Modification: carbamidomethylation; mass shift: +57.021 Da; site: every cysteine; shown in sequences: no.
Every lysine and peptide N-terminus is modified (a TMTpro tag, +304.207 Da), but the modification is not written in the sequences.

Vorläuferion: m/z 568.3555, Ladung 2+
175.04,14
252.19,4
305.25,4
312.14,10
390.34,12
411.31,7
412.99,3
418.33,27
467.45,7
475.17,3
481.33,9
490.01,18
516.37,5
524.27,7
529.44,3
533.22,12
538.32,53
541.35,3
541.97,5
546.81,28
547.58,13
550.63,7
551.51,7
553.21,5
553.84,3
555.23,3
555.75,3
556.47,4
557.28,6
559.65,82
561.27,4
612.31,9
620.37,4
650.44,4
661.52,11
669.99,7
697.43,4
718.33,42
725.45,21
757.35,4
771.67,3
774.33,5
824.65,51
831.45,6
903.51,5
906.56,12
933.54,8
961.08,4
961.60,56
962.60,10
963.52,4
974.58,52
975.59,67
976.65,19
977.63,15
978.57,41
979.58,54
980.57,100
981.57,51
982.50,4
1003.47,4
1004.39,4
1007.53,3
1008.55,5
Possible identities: {"LGHLVHR": "99%"}
Mods: only the fixed ones; Theoretical neutral mass: 1134.6947 Da; Error: +1.6 ppm; Share of listed intensity explained: 36%; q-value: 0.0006; Organism: Mus musculus
Explained peaks: 559.65 (prec-H2O++), 961.60 (b6+), 824.65 (b5+), 718.33 (y6+), 418.33 (b1+), 725.45 (b4+), 175.04 (y1+), 390.34 (a1+), 661.52 (y5+), 962.60 (b6+ iso1), 312.14 (y2+), 481.33 (b6++), 612.31 (b3+), 933.54 (a6+), 411.31 (y3+), 524.27 (y4+), 697.43 (a4+), 475.17 (b2+)

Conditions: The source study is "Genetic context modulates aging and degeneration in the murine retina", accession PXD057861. Taxon: Mus musculus. Recorded for this sample: material: retina; mixed conditions: nine mouse strains at 4, 12 and 18 months, both sexes, plus pooled carrier channel. The digestion used trypsin. Spectra were recorded on Orbitrap Eclipse using CID fragmentation. Fragments were measured at unit resolution, so match them within 0.5 m/z.